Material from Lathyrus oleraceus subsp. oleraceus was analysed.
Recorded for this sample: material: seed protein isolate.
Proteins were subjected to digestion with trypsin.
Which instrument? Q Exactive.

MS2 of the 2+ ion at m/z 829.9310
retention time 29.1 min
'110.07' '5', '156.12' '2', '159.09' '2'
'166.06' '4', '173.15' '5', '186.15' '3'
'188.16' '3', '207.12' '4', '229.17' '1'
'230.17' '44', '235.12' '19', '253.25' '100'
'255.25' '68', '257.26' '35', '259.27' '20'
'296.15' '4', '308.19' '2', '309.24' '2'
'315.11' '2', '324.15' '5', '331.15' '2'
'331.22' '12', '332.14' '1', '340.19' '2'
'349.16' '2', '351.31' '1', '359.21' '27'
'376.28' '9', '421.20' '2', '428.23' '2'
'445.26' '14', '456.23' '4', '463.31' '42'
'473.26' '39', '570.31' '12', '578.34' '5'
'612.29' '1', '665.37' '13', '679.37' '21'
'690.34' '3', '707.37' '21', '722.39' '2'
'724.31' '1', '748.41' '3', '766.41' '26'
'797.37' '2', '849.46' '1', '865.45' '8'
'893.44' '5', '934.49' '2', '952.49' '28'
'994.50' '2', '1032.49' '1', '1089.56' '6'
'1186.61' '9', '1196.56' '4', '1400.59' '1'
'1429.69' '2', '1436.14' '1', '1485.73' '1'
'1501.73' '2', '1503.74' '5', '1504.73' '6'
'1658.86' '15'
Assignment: (tmt)-ENPHWTSDSK(tmt), 0.99
Modified residues: a TMT 6/10/11-plex tag on the N-terminus and a TMT 6/10/11-plex tag on K10; Precursor mass error: +0.5 ppm; Share of listed intensity explained: 60%; Bond coverage: 9 of 9; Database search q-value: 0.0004; Measured neutral mass: 1657.847 Da; Order not shown by the fragments: none
Assignments:
'110.07' '5' [H immonium], '156.12' '2' [?], '159.09' '2' [W immonium]
'166.06' '4' [?], '173.15' '5' [?], '186.15' '3' [?]
'188.16' '3' [?], '207.12' '4' [internal PH-28], '229.17' '1' [?]
'230.17' '44' [tag ion], '235.12' '19' [internal PH], '253.25' '100' [?]
'255.25' '68' [?], '257.26' '35' [?], '259.27' '20' [?]
'296.15' '4' [internal HW-28], '308.19' '2' [?], '309.24' '2' [?]
'315.11' '2' [?], '324.15' '5' [internal HW], '331.15' '2' [?]
'331.22' '12' [a1], '332.14' '1' [?], '340.19' '2' [?]
'349.16' '2' [internal NPH], '351.31' '1' [?], '359.21' '27' [b1]
'376.28' '9' [y1], '421.20' '2' [internal PHW], '428.23' '2' [?]
'445.26' '14' [a2], '456.23' '4' [b2-17], '463.31' '42' [y2]
'473.26' '39' [b2], '570.31' '12' [b3], '578.34' '5' [y3]
'612.29' '1' [?], '665.37' '13' [y4], '679.37' '21' [a4]
'690.34' '3' [b4-17], '707.37' '21' [b4], '722.39' '2' [?]
'724.31' '1' [internal PHWTSD], '748.41' '3' [y5-18], '766.41' '26' [y5]
'797.37' '2' [?], '849.46' '1' [?], '865.45' '8' [a5]
'893.44' '5' [b5], '934.49' '2' [y6-18], '952.49' '28' [y6]
'994.50' '2' [b6], '1032.49' '1' [?], '1089.56' '6' [y7]
'1186.61' '9' [y8], '1196.56' '4' [b8], '1400.59' '1' [?]
'1429.69' '2' [?], '1436.14' '1' [?], '1485.73' '1' [?]
'1501.73' '2' [?], '1503.74' '5' [?], '1504.73' '6' [?]
'1658.86' '15' [parent]